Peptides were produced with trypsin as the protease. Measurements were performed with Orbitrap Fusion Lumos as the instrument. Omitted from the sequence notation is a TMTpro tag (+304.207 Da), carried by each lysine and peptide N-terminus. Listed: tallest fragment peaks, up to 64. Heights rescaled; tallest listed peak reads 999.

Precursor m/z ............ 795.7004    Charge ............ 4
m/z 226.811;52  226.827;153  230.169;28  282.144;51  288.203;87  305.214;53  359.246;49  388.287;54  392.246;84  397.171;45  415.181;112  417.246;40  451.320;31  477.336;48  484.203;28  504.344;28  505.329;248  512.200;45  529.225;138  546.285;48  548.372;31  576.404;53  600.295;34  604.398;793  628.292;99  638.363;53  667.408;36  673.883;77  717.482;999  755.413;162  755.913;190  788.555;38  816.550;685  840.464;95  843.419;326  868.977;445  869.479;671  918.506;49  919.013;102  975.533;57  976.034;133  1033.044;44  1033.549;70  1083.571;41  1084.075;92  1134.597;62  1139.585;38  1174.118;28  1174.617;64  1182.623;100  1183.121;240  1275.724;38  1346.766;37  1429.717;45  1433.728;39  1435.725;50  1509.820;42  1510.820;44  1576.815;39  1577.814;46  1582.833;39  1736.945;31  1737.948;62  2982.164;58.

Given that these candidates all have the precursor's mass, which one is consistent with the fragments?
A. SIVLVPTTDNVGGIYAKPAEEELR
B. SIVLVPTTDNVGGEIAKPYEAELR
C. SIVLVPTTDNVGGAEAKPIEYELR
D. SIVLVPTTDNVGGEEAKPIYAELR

Best fit: A
Matched ions (b and y): 23 for A, 16 for B, 15 for C and 16 for D.

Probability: 0.99
Explained peaks:
m/z 717.482: b4
m/z 604.398: b3
m/z 816.550: b5
m/z 869.479: y13++ iso1
m/z 868.977: y13++
m/z 843.419: y7
m/z 505.329: b2
m/z 1183.121: y19++ iso1
m/z 755.913: y10++ iso1
m/z 755.413: y10++
m/z 529.225: int PTTDN
m/z 415.181: int PTTD
m/z 919.013: y14++ iso1
m/z 1182.623: y19++
m/z 628.292: int PTTDNV
m/z 840.464: y12++
m/z 1084.075: y17++ iso1
m/z 288.203: y2
m/z 392.246: b1
m/z 673.883: y9++
m/z 1033.549: y16++ iso1
m/z 1737.948: y13 iso1
m/z 975.533: y15++
m/z 305.214: cleaved tag
m/z 638.363: y8++
m/z 576.404: a3
m/z 918.506: y14++
m/z 546.285: y4
m/z 477.336: a2
m/z 1033.044: y16++
m/z 1510.820: y10 iso1
m/z 1509.820: y10
m/z 1083.571: y17++
m/z 417.246: y3
m/z 788.555: a5
m/z 1275.724: y8
m/z 1346.766: y9
m/z 667.408: int YAK
m/z 1736.945: y13
m/z 504.344: int AK